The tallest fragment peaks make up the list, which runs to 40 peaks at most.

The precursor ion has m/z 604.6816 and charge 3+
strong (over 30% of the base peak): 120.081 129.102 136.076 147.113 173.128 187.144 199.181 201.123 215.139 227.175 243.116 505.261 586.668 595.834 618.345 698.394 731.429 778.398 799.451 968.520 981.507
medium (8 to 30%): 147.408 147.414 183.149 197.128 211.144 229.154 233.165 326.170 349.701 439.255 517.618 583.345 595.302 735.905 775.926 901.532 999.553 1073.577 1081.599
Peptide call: TLKPWLGDGLLLSVGDK
Certainty: 99%
PTMs: none
Precursor mass error: +2.0 ppm
Observed mass: 1811.023 Da
Order not shown by the fragments: T1-L2, K3-L6, G7-D8, S13-D16
Matched peaks:
| m/z | ion |
|---|---|
| 618.345 | y6 |
| 129.102 | y1-H2O |
| 505.261 | y5 |
| 731.429 | y7 |
| 799.451 | y15++ |
| 187.144 | a2 |
| 147.113 | y1 |
| 215.139 | b2 |
| 968.520 | b9 |
| 1073.577 | y11 |
| 1081.599 | b10 |
| 901.532 | y9 |
| 197.128 | b2-H2O |

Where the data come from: The sample: run type: standard. The data were collected using HCD fragmentation. No biological sample was used; the peptides were synthesised.